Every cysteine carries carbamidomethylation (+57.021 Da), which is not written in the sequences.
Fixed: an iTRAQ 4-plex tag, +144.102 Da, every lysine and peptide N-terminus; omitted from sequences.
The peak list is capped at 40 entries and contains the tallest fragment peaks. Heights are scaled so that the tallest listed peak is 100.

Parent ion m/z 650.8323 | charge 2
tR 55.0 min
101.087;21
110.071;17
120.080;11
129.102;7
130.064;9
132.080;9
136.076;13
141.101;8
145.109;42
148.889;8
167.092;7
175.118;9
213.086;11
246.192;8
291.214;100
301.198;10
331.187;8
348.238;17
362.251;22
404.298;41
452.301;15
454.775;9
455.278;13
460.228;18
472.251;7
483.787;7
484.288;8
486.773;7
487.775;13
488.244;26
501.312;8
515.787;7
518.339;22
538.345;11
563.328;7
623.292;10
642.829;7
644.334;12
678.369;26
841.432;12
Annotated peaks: 291.214 [y1 +K], 404.298 [y2 +L], 518.339 [y3 +N], 678.369 [y4 +C], 841.432 [y5 +Y], 331.187 [b1 +W], 460.228 [b2 +E], 623.292 [b3 +Y], 501.312 [y3-NH3], 136.076 [immonium Y], 145.109 [cleaved tag]
Ranking: {"WEYCNLK": "99%"}
Formula: C54[13C]6H89N13[15N]2O15S
Calculated mass: 1299.6525 Da
Error: -1.9 ppm
Share of listed intensity explained: 48%
Bond coverage: 6 of 6
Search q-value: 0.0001
Protein: Plasminogen (PLG, P00747)
Measured neutral mass: 1299.650 Da

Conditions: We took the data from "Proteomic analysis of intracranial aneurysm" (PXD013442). Taxon: Homo sapiens. Sample conditions: material: brain vessel tissue; groups in itraq mix: control and three intracranial aneurysm subgroups (pooled). Proteins were subjected to digestion with trypsin. Measured on LTQ Orbitrap (HCD).